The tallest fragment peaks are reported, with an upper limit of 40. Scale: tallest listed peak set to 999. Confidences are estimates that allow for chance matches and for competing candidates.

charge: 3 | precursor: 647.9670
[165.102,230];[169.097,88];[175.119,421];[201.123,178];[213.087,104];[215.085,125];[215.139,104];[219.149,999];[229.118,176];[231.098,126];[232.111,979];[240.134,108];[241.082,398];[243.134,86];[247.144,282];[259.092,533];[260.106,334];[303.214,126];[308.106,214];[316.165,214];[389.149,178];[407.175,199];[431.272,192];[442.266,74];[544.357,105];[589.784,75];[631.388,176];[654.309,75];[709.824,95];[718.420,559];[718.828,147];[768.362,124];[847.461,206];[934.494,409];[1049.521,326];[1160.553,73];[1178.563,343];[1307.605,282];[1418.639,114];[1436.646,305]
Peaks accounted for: 175.12 y1, 201.12 internal-SL, 219.15 a2, 229.12 internal-VE, 231.10 internal-EE-28, 232.11 internal-C[+57.0215]V-28, 241.08 internal-EE-18, 247.14 b2, 259.09 internal-EE, 260.11 internal-C[+57.0215]V, 303.21 y2, 308.11 internal-FC[+57.0215], 389.15 internal-C[+57.0215]VE, 407.18 b3, 431.27 y3, 544.36 y4, 589.78 y10^2+, 631.39 y5, 654.31 y11^2+, 709.82 y12-18^2+, 718.42 y6, 718.83 y12^2+, 768.36 y13^2+, 847.46 y7, 934.49 y8, 1049.52 y9, 1160.55 y10-18, 1178.56 y10, 1307.61 y11, 1418.64 y12-18, 1436.65 y12
Best hit: VFC[+57.0215]VEEEDSESSLQKR
How sure: 0.99
Modified residues: carbamidomethylation on C3
Calculated mass: 1940.8786 Da
Precursor mass error: +0.3 ppm
Intensity explained: 89%
Bonds covered: 14 of 15
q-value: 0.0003
Species: Homo sapiens
Residues the ladder does not order: V1-F2

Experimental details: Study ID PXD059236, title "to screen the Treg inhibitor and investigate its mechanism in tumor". Source species: Homo sapiens. The sample: strain: HEK293T expressing RUNX1-Clu-Myc; genotype: overexpression of RUNX1-Clu-Myc; treatment: MG132 then Lanatoside C; dose: MG132 5 µM; time: MG132 1 h, then Lanatoside C 6 h. Protease used: trypsin. Fragment spectra were generated by HCD and measured on Orbitrap Fusion Lumos.